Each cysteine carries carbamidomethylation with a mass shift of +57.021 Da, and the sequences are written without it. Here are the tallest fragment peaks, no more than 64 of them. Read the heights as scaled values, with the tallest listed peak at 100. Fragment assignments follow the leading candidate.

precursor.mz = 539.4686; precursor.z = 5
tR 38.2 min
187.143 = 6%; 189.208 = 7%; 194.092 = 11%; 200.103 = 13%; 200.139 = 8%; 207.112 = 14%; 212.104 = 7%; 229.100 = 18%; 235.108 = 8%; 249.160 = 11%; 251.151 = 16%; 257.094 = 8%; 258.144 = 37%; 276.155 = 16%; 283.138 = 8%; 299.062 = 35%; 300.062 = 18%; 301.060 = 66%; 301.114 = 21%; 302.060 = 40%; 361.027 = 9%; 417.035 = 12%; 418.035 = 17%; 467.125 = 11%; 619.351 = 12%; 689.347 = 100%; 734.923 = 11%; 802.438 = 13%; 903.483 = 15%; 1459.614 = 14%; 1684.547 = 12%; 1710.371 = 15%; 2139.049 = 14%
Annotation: y_2 +EK at 276.155; y_6 at 689.347; y_7 +L at 802.438; y_8 +T at 903.483; b_2 +HL at 251.151; y_2-H2O at 258.144; GEN internal at 301.114
Possible identities:
1. HLNEHGKEPSDAYLAQTLGENIEK | 0.60

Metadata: Recorded for this sample: organism: Helicobacter pylori. Cleaved with trypsin.